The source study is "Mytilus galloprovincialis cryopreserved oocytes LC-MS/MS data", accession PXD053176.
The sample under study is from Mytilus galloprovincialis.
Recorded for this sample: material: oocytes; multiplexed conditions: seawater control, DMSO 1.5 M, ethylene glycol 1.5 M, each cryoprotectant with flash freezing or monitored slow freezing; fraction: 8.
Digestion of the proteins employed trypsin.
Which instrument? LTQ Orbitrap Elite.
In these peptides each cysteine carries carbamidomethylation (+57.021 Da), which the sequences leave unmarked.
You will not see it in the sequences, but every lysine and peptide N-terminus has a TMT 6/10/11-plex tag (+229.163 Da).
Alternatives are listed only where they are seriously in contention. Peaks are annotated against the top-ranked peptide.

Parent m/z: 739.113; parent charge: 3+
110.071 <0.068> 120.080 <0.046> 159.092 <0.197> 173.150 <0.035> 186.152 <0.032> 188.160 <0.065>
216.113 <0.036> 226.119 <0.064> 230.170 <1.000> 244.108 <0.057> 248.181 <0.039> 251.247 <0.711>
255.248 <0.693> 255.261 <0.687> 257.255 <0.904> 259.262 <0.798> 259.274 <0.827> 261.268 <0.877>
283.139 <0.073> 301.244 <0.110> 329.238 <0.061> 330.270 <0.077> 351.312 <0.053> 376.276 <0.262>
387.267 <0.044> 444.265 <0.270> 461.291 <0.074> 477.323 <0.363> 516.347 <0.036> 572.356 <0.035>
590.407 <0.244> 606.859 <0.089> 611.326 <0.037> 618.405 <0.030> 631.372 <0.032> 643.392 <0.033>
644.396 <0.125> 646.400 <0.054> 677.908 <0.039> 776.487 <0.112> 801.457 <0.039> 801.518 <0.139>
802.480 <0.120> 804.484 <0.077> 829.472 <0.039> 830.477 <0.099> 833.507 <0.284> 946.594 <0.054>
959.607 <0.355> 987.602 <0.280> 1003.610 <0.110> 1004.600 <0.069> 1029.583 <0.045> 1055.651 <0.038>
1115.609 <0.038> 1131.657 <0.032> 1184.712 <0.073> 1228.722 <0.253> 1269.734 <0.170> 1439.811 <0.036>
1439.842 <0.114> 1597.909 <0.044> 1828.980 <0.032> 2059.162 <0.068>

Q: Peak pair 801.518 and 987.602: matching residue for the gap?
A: Gap of 186.084 observed, consistent with residue mass 186.079 for tryptophan (W).

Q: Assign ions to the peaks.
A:
159.092 immonium W
230.170 intact tag
283.139 internal PQG
301.244 a1
329.238 b1
376.276 y1
444.265 b2
477.323 y2
590.407 y3
606.859 b6 2+
776.487 y4
801.518 b3
833.507 y5
946.594 y6
959.607 a4
987.602 b4
1003.610 y7
1228.722 y9
1269.734 b7
1439.842 b9

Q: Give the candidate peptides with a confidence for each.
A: {"VDKWPQGLGWLTK": "near certain"}

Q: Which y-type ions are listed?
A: y1, y2, y3, y4, y5, y6, y7 and y9.

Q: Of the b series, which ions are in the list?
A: b1, b2, b3, b4, b6, b7 and b9.

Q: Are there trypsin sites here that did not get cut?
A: 1 left uncut: after K3.

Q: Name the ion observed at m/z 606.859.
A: m/z 606.859: b6 2+, the first 6 residues (VDKWPQ), charge 2+.